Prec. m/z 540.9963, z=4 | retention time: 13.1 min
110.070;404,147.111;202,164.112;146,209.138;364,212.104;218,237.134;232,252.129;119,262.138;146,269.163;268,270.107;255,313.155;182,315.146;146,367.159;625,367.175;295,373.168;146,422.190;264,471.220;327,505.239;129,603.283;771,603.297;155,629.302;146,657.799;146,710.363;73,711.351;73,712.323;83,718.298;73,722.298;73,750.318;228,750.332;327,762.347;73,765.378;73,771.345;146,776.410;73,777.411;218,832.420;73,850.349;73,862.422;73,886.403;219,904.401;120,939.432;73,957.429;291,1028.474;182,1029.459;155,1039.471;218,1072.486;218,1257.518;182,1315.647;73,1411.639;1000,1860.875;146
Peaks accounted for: y15 (1411.639), b6 (603.283), internal-PPGD (367.159), imm H (110.070), a2 (209.138), y15(3+) (471.220), y11(3+) (367.175), y9 (957.429), internal-PGD (270.107), b2 (237.134), b7 (750.318), y8 (886.403), internal-PGG (212.104), y1 (147.111), y10 (1028.474), y2 (262.138), y5(2+) (315.146), y3-H2O (373.168), y14(2+) (657.799), y16-NH3(2+) (771.345), b9 (904.401), y9-H2O (939.432)
Candidate peptides:
  HVPPGDM[+15.9949]PGGTAAADAAHTEDK (prob. 99%)
Modified residues: oxidation on M7
Elemental formula: C89H137N27O34S
Backbone bonds with an ion: 12 of 21
Precursor neutral mass: 2159.956 Da
Order not shown by the fragments: H1-V2, P3-D6, G10-T11, D15-A17, H18-E20

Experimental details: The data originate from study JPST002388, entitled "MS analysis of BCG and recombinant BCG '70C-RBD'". Cleavage enzyme: trypsin. The data come from TripleTOF 5600.